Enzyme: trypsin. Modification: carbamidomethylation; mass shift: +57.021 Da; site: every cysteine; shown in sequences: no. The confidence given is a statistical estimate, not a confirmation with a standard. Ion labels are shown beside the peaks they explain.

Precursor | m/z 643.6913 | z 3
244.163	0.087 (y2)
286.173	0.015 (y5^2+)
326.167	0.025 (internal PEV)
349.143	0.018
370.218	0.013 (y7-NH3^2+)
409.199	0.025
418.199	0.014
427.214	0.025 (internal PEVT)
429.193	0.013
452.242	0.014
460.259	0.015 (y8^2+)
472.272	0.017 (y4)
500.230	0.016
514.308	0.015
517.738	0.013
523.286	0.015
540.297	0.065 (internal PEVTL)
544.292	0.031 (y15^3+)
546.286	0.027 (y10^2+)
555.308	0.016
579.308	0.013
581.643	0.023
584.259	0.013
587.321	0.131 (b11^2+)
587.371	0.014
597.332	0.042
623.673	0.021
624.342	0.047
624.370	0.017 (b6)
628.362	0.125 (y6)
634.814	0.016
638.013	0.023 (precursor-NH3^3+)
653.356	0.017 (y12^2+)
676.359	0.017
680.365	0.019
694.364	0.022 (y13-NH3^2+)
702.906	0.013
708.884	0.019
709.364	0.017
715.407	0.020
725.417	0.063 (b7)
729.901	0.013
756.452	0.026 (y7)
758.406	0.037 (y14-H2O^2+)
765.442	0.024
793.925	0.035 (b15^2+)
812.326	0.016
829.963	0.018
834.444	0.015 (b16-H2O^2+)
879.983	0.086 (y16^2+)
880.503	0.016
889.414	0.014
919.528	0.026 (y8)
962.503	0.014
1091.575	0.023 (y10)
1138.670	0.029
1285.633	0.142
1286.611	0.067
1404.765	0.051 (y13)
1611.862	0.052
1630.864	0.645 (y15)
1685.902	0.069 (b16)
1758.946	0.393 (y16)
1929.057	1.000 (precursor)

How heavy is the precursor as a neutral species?
The neutral mass is 1928.052 Da, from (m/z − 1.00728) × 3.

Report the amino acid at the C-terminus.
K, that is, lysine.

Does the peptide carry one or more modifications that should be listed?
No, nothing to report.

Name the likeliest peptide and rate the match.
  AVKPEVTLGDYKGVEVPK	confident